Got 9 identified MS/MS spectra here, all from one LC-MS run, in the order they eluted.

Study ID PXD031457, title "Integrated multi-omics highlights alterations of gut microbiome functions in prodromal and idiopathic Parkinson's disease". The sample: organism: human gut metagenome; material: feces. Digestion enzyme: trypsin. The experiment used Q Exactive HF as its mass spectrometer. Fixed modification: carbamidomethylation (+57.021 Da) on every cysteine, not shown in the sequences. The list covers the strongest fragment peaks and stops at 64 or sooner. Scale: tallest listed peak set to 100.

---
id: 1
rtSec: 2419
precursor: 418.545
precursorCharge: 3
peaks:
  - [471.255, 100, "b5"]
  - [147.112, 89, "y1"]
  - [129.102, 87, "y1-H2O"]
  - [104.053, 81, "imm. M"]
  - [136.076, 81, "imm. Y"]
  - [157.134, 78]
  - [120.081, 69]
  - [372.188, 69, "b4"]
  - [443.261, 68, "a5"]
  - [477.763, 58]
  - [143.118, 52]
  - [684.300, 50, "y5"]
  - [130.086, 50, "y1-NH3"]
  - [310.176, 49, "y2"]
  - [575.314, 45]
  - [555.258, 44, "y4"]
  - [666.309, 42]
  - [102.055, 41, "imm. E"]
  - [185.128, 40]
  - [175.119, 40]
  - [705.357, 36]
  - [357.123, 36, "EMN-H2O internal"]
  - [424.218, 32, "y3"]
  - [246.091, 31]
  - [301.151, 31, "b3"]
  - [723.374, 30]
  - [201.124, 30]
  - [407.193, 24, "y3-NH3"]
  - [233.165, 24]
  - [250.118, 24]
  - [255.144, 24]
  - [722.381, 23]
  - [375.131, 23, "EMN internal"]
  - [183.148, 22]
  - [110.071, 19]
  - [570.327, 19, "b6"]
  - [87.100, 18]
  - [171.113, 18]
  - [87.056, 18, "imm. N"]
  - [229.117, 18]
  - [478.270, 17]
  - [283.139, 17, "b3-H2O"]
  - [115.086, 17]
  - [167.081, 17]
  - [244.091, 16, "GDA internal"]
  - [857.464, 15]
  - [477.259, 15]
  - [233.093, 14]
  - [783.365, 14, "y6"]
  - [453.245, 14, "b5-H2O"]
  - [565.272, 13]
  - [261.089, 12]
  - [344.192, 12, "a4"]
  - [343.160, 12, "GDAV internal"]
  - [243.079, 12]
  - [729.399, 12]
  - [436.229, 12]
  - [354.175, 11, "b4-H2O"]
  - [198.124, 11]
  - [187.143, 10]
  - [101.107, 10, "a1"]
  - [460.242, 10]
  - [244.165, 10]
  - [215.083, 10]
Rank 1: KGDAVVEMNYK 0.99
PTMs: none | Bond coverage: 8 of 10 | Neutral mass: 1252.613 Da

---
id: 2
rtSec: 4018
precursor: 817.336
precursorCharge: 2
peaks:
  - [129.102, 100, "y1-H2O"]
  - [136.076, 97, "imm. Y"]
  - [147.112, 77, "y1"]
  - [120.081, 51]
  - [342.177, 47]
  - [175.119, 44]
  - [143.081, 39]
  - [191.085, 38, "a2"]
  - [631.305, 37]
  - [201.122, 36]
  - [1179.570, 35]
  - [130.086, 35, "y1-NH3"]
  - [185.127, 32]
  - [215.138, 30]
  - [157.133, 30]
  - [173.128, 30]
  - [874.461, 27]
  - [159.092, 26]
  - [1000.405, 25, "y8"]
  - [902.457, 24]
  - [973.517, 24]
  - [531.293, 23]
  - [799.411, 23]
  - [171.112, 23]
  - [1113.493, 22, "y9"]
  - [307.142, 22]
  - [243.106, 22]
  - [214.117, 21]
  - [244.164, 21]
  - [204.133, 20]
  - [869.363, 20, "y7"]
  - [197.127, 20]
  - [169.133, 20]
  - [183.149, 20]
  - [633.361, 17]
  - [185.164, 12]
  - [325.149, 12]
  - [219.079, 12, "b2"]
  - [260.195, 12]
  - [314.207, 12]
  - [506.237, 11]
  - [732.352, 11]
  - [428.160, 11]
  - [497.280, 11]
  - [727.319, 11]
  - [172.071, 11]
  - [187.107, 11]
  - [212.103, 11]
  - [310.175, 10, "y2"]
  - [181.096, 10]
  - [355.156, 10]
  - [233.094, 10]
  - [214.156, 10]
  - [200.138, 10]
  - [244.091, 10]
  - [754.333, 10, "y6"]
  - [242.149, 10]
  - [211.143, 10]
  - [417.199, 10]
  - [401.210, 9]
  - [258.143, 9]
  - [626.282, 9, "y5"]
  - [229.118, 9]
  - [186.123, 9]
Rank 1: SMGNMLMDQSDNYK 0.99
PTMs: none | Bond coverage: 8 of 13 | Neutral mass: 1632.657 Da

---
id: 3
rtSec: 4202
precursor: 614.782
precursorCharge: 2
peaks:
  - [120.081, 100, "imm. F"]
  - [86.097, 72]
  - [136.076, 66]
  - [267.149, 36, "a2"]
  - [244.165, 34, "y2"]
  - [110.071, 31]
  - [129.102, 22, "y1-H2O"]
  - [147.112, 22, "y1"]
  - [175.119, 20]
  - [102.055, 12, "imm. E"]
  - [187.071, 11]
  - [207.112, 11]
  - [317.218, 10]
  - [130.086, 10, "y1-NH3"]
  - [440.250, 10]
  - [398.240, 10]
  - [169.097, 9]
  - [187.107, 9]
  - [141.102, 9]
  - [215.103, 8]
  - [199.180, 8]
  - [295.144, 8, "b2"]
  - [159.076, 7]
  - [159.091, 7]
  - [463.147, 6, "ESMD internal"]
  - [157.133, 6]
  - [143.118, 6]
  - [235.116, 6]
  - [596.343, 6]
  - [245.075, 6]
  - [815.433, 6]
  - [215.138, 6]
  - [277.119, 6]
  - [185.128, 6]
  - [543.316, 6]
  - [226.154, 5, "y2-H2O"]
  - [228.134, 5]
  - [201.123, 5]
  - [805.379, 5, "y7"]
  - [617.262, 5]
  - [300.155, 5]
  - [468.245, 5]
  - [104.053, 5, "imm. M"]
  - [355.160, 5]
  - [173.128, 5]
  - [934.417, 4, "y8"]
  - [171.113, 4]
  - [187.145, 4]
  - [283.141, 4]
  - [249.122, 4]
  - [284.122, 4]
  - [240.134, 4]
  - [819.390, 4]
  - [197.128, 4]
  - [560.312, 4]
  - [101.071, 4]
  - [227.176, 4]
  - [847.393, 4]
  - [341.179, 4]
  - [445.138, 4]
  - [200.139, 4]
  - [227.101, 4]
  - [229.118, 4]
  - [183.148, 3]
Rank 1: FFESMDEVPK 0.90
PTMs: none | Bond coverage: 4 of 9 | Neutral mass: 1227.549 Da

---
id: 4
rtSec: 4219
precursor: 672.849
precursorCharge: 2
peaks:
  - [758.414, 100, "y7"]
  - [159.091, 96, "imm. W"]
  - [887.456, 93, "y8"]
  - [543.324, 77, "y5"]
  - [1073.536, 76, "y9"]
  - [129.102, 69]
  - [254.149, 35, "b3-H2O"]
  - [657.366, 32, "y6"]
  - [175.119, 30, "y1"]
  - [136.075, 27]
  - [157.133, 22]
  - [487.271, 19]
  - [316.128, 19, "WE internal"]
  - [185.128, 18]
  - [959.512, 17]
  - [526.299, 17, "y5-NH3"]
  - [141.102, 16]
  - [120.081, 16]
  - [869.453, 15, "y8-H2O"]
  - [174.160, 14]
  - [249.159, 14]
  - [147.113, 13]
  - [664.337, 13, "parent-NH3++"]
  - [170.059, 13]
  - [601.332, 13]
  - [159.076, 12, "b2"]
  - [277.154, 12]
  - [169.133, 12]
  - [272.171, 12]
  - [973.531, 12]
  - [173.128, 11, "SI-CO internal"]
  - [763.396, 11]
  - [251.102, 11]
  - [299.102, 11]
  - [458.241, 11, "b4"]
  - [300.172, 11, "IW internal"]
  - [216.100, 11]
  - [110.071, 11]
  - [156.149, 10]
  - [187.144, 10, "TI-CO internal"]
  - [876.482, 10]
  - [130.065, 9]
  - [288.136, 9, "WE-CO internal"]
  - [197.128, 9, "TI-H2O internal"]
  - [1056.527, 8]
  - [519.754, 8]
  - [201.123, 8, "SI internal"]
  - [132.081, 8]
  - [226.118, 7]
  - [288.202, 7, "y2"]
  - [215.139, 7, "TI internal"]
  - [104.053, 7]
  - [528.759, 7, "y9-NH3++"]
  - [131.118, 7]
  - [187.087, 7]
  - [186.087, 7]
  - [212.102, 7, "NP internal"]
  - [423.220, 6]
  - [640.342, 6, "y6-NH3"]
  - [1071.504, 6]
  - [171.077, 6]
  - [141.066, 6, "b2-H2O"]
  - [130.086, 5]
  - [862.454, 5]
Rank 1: ASIWETNPGTIR 0.99
PTMs: none | Bond coverage: 8 of 11 | Neutral mass: 1343.683 Da

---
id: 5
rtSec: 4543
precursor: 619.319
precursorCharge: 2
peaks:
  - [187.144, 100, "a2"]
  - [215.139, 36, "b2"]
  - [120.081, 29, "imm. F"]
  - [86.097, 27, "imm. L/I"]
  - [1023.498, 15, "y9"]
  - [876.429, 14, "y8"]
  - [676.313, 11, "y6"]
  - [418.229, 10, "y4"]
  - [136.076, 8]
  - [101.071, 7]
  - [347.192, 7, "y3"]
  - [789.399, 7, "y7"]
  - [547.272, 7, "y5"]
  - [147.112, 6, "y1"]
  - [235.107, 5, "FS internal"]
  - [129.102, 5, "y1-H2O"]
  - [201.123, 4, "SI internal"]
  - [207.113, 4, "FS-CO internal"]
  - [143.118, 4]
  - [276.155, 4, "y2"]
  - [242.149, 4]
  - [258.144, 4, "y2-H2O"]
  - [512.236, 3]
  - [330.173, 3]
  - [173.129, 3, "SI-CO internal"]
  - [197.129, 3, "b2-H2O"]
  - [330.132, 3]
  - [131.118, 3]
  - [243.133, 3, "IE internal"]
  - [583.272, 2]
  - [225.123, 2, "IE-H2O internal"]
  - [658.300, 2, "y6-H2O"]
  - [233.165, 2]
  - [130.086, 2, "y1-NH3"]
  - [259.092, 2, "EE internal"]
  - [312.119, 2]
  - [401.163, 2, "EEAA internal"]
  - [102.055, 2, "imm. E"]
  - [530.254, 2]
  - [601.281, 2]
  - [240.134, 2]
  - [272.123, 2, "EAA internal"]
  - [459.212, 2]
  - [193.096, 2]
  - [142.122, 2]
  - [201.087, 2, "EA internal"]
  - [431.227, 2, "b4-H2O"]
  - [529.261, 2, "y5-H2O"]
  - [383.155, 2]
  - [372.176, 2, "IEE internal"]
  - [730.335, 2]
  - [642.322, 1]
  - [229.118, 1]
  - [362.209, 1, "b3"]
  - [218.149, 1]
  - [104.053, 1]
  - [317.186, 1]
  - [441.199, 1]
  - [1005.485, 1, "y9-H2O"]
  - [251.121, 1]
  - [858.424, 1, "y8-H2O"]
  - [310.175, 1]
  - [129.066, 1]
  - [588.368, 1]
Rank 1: TLFSIEEAAEK 0.99
PTMs: none | Bond coverage: 9 of 10 | Neutral mass: 1236.623 Da

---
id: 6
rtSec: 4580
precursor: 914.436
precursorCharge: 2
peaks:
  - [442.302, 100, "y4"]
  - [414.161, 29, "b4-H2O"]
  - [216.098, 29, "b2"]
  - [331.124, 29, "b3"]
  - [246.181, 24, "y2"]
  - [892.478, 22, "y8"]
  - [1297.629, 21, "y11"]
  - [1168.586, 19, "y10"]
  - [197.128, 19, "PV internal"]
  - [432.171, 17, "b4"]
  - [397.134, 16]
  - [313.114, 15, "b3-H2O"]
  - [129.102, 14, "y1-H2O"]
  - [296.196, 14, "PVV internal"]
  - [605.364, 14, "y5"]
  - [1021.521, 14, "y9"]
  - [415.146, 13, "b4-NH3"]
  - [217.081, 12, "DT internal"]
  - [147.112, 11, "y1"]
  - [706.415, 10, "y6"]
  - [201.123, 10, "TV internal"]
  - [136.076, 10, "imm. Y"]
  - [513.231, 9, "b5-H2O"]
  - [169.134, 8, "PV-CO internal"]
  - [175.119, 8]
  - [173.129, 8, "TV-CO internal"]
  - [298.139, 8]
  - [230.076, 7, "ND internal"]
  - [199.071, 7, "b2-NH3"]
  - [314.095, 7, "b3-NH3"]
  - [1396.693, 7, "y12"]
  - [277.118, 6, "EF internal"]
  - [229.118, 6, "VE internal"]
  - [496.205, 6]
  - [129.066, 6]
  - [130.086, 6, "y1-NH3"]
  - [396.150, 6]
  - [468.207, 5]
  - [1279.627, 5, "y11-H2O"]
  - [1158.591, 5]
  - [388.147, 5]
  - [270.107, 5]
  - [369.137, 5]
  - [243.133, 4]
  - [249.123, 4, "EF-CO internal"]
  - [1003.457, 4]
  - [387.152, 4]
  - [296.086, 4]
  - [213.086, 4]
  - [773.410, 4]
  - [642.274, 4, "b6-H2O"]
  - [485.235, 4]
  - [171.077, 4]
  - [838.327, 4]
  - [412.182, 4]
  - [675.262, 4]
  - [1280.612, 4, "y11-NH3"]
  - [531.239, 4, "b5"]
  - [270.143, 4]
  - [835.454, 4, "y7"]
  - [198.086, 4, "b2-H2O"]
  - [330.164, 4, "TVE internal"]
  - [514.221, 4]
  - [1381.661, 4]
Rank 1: TNDTVEFEGETYPVVK 0.99
PTMs: none | Bond coverage: 13 of 15 | Neutral mass: 1826.857 Da

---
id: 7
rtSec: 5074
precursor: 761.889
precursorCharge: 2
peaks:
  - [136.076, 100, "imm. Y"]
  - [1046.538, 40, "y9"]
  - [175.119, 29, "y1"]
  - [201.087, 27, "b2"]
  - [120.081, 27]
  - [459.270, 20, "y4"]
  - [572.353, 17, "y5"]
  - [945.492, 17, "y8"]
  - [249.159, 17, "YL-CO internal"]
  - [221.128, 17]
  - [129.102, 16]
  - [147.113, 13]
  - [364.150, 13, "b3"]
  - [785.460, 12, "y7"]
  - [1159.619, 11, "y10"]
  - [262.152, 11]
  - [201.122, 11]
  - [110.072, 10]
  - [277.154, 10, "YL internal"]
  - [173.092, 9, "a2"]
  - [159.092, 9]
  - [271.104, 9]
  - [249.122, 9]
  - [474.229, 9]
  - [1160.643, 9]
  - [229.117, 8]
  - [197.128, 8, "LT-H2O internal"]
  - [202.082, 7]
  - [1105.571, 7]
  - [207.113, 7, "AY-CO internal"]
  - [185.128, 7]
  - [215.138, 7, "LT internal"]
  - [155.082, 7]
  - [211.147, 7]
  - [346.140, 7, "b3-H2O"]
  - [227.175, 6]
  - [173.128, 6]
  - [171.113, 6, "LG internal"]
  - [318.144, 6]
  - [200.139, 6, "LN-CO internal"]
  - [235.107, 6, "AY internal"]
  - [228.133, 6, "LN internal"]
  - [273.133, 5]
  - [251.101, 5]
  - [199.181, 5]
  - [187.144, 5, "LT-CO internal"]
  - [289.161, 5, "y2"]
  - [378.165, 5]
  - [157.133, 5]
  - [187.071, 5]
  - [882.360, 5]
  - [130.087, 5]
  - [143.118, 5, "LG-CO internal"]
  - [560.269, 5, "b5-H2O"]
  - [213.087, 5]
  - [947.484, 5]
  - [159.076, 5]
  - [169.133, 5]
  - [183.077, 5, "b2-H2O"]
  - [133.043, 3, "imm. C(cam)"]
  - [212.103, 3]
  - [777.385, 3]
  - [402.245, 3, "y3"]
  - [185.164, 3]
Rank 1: EAYLTCNVLGLNR 0.99
PTMs: only the fixed ones | Bond coverage: 10 of 12 | Neutral mass: 1521.763 Da

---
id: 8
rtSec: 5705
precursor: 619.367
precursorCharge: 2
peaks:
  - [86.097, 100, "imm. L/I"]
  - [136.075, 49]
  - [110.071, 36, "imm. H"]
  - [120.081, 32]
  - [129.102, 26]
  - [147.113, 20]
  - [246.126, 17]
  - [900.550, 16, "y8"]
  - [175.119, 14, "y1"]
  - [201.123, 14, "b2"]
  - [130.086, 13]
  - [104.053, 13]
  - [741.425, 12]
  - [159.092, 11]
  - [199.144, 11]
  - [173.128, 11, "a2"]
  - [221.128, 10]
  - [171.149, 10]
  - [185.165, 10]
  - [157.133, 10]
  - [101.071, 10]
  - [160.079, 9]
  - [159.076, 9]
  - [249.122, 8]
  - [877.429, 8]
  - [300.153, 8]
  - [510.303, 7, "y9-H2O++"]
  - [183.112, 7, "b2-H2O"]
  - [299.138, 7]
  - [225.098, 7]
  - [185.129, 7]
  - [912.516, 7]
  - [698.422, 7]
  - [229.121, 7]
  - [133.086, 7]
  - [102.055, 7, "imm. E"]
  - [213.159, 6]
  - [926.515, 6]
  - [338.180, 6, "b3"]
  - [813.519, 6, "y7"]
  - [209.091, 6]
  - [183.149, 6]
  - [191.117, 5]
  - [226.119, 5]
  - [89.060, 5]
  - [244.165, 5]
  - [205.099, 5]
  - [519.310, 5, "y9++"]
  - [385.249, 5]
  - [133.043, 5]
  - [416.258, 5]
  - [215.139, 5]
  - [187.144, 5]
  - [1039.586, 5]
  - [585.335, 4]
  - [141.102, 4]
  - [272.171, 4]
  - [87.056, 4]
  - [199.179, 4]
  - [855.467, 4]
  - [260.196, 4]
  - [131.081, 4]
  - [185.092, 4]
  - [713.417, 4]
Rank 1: TVHSLIEALVR 0.90
PTMs: none | Bond coverage: 4 of 10 | Neutral mass: 1236.719 Da

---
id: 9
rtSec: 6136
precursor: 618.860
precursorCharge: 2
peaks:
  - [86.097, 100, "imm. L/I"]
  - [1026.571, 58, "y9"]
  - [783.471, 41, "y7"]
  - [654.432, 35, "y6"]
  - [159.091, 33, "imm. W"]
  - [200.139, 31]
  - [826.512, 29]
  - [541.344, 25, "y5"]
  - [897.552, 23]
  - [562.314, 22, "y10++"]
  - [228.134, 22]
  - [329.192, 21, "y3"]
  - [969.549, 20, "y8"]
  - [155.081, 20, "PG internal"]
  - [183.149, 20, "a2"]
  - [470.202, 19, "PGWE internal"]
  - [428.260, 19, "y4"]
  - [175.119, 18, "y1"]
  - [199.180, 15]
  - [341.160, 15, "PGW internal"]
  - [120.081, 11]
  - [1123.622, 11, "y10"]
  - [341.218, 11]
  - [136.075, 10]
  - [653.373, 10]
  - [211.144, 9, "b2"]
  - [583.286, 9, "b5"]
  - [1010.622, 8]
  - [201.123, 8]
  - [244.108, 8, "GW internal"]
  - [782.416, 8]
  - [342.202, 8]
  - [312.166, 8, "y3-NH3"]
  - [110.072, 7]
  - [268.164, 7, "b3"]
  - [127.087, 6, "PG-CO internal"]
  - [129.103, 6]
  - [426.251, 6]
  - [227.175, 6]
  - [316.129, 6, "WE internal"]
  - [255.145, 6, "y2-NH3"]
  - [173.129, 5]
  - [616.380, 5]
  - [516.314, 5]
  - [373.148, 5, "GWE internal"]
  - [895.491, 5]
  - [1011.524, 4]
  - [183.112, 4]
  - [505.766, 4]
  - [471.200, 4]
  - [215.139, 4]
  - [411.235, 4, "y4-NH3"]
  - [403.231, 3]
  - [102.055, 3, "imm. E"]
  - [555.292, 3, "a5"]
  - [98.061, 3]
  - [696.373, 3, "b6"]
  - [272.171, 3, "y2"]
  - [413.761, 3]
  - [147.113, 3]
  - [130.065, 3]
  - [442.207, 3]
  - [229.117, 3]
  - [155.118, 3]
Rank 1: LPGWEIIVGPR 0.99
PTMs: none | Bond coverage: 10 of 10 | Neutral mass: 1235.705 Da
Probable co-eluting peptide: ILDIEHLLDR (2+), giving b2 227.175, b3 342.202, y3 403.231, y4 516.314, y5 653.373, y6 782.416, y7 895.491